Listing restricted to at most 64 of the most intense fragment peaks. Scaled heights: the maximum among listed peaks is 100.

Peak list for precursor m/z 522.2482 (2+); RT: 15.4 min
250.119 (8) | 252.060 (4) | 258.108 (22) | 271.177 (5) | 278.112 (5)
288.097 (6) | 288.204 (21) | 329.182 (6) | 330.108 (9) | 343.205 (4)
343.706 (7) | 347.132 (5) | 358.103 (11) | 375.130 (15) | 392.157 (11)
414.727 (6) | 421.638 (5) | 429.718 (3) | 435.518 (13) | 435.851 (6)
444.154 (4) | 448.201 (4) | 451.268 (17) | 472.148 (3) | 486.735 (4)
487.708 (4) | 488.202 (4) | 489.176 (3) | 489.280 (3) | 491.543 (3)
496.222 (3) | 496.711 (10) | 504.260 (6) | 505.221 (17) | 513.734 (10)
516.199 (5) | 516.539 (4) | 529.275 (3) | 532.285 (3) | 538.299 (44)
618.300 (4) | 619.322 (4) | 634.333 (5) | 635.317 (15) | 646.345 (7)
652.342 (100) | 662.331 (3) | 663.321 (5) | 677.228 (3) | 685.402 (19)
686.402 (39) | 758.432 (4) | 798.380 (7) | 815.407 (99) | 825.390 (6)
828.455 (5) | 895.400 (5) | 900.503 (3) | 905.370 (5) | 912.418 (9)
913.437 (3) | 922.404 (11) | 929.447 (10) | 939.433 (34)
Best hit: NNYNSYIR
Chance of being right: 0.99
Mods: none
Monoisotopic mass: 1042.4832 Da
Error: -1.3 ppm
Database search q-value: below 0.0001
Taxon: Myxococcus xanthus
Fragment ions: y2 288.204, y3 451.268, y4 538.299, y5 652.342, y6 815.407, y7 929.447, b3 392.157, y2-NH3 271.177, y5-H2O 634.333, y5-NH3 635.317, y6-NH3 798.380, y7-NH3 912.418, b3-NH3 375.130, b4-NH3 489.176, precursor-NH3++ 513.734, internal NY-CO 250.119, internal NY 278.112

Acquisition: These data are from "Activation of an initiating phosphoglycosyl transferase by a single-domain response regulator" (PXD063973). Organism of origin: Myxococcus xanthus DK 1622. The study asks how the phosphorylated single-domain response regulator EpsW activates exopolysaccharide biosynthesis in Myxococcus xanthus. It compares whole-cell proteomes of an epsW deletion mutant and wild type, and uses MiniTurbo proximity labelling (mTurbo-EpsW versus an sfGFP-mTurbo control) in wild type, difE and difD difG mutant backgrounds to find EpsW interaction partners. Sample conditions: strain: DK1622 background; material: cells. The peptides result from digestion with trypsin. MS2 spectra: HCD, acquired on Orbitrap Exploris 480.